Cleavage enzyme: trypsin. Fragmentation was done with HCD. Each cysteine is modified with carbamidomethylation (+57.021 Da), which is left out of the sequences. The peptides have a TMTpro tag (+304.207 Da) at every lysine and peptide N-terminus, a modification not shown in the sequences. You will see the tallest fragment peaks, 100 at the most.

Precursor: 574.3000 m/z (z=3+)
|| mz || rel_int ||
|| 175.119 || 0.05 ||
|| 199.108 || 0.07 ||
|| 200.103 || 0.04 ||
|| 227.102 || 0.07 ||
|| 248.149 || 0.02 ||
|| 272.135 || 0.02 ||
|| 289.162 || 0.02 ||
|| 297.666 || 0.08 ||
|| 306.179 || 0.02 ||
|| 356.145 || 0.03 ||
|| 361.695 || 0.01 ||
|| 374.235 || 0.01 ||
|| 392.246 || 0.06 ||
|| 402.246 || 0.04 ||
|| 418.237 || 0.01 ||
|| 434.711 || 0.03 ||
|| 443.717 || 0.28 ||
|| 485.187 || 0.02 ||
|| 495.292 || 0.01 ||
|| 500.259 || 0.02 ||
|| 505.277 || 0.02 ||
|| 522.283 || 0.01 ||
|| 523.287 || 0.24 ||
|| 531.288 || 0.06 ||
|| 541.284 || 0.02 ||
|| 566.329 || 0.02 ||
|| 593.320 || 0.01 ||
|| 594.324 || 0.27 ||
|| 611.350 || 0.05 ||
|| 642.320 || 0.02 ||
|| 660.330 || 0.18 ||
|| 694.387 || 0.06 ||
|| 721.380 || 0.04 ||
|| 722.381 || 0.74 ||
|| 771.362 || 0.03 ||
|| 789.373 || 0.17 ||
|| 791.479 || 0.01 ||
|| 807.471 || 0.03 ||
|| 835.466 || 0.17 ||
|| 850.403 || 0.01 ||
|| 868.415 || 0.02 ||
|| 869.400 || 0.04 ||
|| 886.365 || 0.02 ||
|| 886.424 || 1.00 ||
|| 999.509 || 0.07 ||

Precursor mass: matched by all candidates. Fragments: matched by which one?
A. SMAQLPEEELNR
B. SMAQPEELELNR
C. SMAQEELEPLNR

Answer: A

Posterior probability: 99%
Ion assignments: 175.119 (y1), 199.108 (PE-CO internal), 200.103 (AQ internal), 227.102 (PE internal), 272.135 (y2-NH3), 289.162 (y2), 356.145 (PEE internal), 392.246 (b1), 402.246 (y3), 434.711 (y7-H2O 2+), 443.717 (y7 2+), 485.187 (PEEE internal), 495.292 (a2), 500.259 (y8 2+), 505.277 (b2-H2O), 523.287 (b2), 531.288 (y4), 566.329 (a3), 594.324 (b3), 642.320 (y5-H2O), 660.330 (y5), 694.387 (a4), 722.381 (b4), 771.362 (y6-H2O), 789.373 (y6), 807.471 (a5), 835.466 (b5), 868.415 (y7-H2O), 869.400 (y7-NH3), 886.424 (y7), 999.509 (y8)